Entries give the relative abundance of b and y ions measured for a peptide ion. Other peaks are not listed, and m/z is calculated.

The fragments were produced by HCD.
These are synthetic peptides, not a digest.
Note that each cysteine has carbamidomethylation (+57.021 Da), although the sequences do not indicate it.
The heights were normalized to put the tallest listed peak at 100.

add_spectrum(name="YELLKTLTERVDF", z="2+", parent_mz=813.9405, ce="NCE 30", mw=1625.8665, msms=[(166.086,3,"y1"),(281.113,4,"y2"),(293.113,93,"b2"),(406.197,88,"b3"),(519.281,20,"b4"),(536.283,8,"y4"),(554.803,16,"y9++"),(611.346,11,"y10++"),(624.353,8,"b10++"),(665.325,10,"y5"),(667.888,33,"y11++"),(673.888,11,"b11++"),(731.401,33,"b12++"),(732.409,11,"y12++"),(748.424,12,"b6"),(766.373,27,"y6"),(879.457,36,"y7"),(980.505,100,"y8"),(1091.598,5,"b9"),(1108.600,69,"y9"),(1221.684,21,"y10"),(1334.768,11,"y11")])

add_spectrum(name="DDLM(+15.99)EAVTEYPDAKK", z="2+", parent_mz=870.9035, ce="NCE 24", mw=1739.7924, msms=[(147.113,10,"y1"),(231.061,3,"b2"),(275.208,8,"y2"),(344.145,23,"b3"),(346.245,15,"y3"),(461.272,2,"y4"),(491.181,30,"b4"),(558.325,60,"y5"),(620.223,23,"b5"),(625.817,2,"y11++"),(691.260,42,"b6"),(699.334,36,"y12++"),(721.388,39,"y6"),(755.877,45,"y13++"),(790.329,34,"b7"),(813.390,16,"y14++"),(850.430,22,"y7"),(891.376,8,"b8"),(951.478,100,"y8"),(1020.419,8,"b9"),(1050.547,54,"y9"),(1121.584,40,"y10"),(1183.482,14,"b10"),(1250.626,35,"y11"),(1395.562,2,"b12"),(1397.662,8,"y12"),(1466.599,2,"b13"),(1594.694,1,"b14")])

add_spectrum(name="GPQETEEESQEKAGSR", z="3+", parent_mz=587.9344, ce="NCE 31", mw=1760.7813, msms=[(155.081,41,"b2"),(175.119,9,"y1"),(283.140,15,"b3"),(319.172,11,"y3"),(390.210,20,"y4"),(412.183,17,"b4"),(431.723,17,"y8++"),(496.244,17,"y9++"),(560.765,31,"y10++"),(625.286,44,"y11++"),(647.347,9,"y6"),(675.810,100,"y12++"),(740.332,94,"y13++"),(804.361,66,"y14++")])

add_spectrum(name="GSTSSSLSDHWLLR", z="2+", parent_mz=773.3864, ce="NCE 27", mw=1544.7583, msms=[(145.061,3,"b2"),(175.119,36,"y1"),(246.108,2,"b3"),(288.203,22,"y2"),(333.140,5,"b4"),(401.287,29,"y3"),(420.173,3,"b5"),(463.746,3,"y7++"),(480.207,1,"b10++"),(507.205,5,"b6"),(520.288,6,"y8++"),(563.804,17,"y9++"),(587.366,33,"y4"),(607.320,31,"y10++"),(620.289,5,"b7"),(650.836,47,"y11++"),(701.360,48,"y12++"),(707.321,3,"b8"),(724.425,53,"y5"),(744.876,11,"y13++"),(822.348,4,"b9"),(839.452,27,"y6"),(926.484,100,"y7"),(959.406,12,"b10"),(1039.568,39,"y8"),(1126.600,50,"y9"),(1145.486,10,"b11"),(1213.632,38,"y10"),(1258.570,10,"b12"),(1300.664,20,"y11"),(1371.654,12,"b13"),(1401.712,3,"y12")])

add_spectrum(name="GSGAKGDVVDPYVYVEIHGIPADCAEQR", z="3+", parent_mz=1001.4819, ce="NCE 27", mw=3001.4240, msms=[(175.119,6,"y1"),(202.082,3,"b3"),(273.119,12,"b4"),(303.178,14,"y2"),(401.214,9,"b5"),(443.717,1,"b10++"),(458.236,7,"b6"),(492.243,2,"b11++"),(573.263,14,"b7"),(573.775,6,"b12++"),(623.309,11,"b13++"),(627.288,22,"y11++"),(663.288,23,"y5"),(672.331,16,"b8"),(683.830,8,"y12++"),(704.841,9,"b14++"),(748.352,7,"y13++"),(754.375,7,"b15++"),(771.400,13,"b9"),(797.886,5,"y14++"),(818.896,3,"b16++"),(875.438,2,"b17++"),(879.417,7,"y15++"),(886.427,39,"b10"),(943.968,15,"b18++"),(946.405,100,"y8"),(972.479,18,"b19++"),(983.479,2,"b11"),(1029.021,22,"b20++"),(1059.010,31,"y18++"),(1059.489,68,"y9"),(1116.510,64,"y10"),(1116.523,64,"y19++"),(1146.543,7,"b12"),(1166.057,7,"y20++"),(1170.579,2,"b23++"),(1215.592,3,"y21++"),(1245.611,13,"b13"),(1253.569,36,"y11"),(1301.616,13,"y23++"),(1365.663,2,"y24++"),(1366.653,14,"y12"),(1495.696,6,"y13"),(1636.785,3,"b16"),(1749.869,5,"b17")])

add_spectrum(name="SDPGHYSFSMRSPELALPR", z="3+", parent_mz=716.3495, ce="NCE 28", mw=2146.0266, msms=[(175.119,8,"y1"),(203.066,8,"b2"),(494.199,12,"b5"),(569.377,2,"y5"),(628.843,9,"y11++"),(657.263,7,"b6"),(702.377,18,"y12++"),(745.893,76,"y13++"),(795.472,3,"y7"),(827.424,100,"y14++"),(895.954,22,"y15++"),(924.465,33,"y16++"),(972.991,36,"y17++")])

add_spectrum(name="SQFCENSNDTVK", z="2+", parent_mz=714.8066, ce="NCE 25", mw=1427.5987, msms=[(147.113,9,"y1"),(216.098,100,"b2"),(246.181,4,"y2"),(347.229,6,"y3"),(363.166,24,"b3"),(462.256,4,"y4"),(523.197,6,"b4"),(533.727,6,"y9++"),(576.299,6,"y5"),(607.261,50,"y10++"),(652.240,4,"b5"),(663.331,15,"y6"),(671.291,4,"y11++"),(766.282,3,"b6"),(777.374,27,"y7"),(853.315,2,"b7"),(906.416,33,"y8"),(1066.447,56,"y9"),(1082.384,1,"b9"),(1183.432,1,"b10"),(1213.515,86,"y10"),(1282.500,2,"b11")])

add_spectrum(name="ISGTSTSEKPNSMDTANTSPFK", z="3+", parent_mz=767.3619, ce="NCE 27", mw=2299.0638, msms=[(147.113,6,"y1"),(201.123,54,"b2"),(258.145,9,"b3"),(359.193,10,"b4"),(391.234,30,"y3"),(478.266,11,"y4"),(579.314,6,"y5"),(693.357,13,"y6"),(705.322,19,"y13++"),(764.394,15,"y7"),(769.369,16,"y14++"),(833.891,8,"y15++"),(865.441,18,"y8"),(877.407,31,"y16++"),(927.931,40,"y17++"),(971.447,68,"y18++"),(980.468,27,"y9"),(1050.481,81,"y20++"),(1077.486,6,"b21++"),(1093.997,100,"y21++"),(1111.509,7,"y10"),(1198.541,7,"y11"),(1409.637,32,"y13")])

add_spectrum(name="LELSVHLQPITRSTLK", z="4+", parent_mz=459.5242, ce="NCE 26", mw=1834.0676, msms=[(147.113,7,"y1"),(243.134,24,"b2"),(260.197,1,"y2"),(340.192,1,"b6++"),(356.218,1,"b3"),(431.926,11,"y11+++"),(458.285,11,"y8++"),(460.764,1,"b8++"),(464.949,9,"y12+++"),(493.960,25,"y13+++"),(522.314,4,"y9++"),(531.654,100,"y14+++"),(574.668,27,"y15+++"),(578.856,12,"y10++"),(604.378,1,"y5"),(647.385,24,"y11++"),(679.377,2,"b6"),(696.920,6,"y12++"),(705.425,3,"y6"),(740.436,14,"y13++"),(788.446,2,"b14++"),(796.978,1,"y14++"),(915.562,7,"y8"),(1043.621,1,"y9"),(1156.705,1,"y10")])

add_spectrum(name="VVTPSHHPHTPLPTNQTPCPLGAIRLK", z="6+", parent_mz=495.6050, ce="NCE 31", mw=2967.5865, msms=[(147.113,10,"y1"),(199.144,28,"b2"),(260.197,3,"y2"),(300.192,8,"b3"),(375.558,15,"y10+++"),(409.241,2,"y11+++"),(416.298,4,"y3"),(434.292,33,"y8++"),(435.235,7,"b12+++"),(514.308,19,"y9++"),(529.382,6,"y4"),(539.283,10,"b15+++"),(547.281,7,"b10++"),(562.834,77,"y10++"),(581.969,8,"b16+++"),(600.419,6,"y5"),(613.358,9,"y11++"),(652.349,48,"b12++"),(657.441,50,"y6"),(701.346,3,"b19+++"),(751.399,7,"b14++"),(758.394,6,"b7"),(770.525,13,"y7"),(808.421,9,"b15++"),(867.577,100,"y8"),(1027.608,5,"y9")])

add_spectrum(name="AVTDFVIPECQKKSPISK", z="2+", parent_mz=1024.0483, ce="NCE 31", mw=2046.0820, msms=[(147.113,2,"y1"),(171.113,13,"b2"),(234.145,8,"y2"),(272.160,5,"b3"),(347.229,1,"y3"),(387.187,17,"b4"),(444.282,16,"y4"),(531.314,10,"y5"),(534.256,50,"b5"),(538.300,2,"y9++"),(633.324,40,"b6"),(651.348,22,"y11++"),(659.409,9,"y6"),(707.890,10,"y12++"),(746.408,6,"b7"),(757.424,2,"y13++"),(787.504,5,"y7"),(802.411,1,"b14++"),(830.958,5,"y14++"),(888.472,2,"y15++"),(907.479,1,"b16++"),(915.562,2,"y8"),(938.995,4,"y16++"),(950.995,1,"b17++"),(972.504,1,"b9"),(1075.593,5,"y9"),(1204.635,3,"y10"),(1301.688,100,"y11"),(1414.772,20,"y12"),(1513.841,7,"y13"),(1516.783,1,"b13"),(1603.815,2,"b14"),(1660.909,2,"y14"),(1775.936,1,"y15"),(1876.984,1,"y16")])

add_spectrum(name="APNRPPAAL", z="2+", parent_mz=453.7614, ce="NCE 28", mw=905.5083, msms=[(132.102,31,"y1"),(169.097,10,"b2"),(203.139,24,"y2"),(220.124,1,"b4++"),(268.651,10,"b5++"),(283.140,1,"b3"),(317.177,20,"b6++"),(352.696,45,"b7++"),(371.229,3,"y4"),(388.214,28,"b8++"),(418.243,100,"y8++"),(439.241,15,"b4"),(468.282,18,"y5"),(536.294,7,"b5"),(624.383,9,"y6"),(633.347,9,"b6"),(704.384,56,"b7"),(738.426,52,"y7"),(775.421,43,"b8"),(835.478,15,"y8")])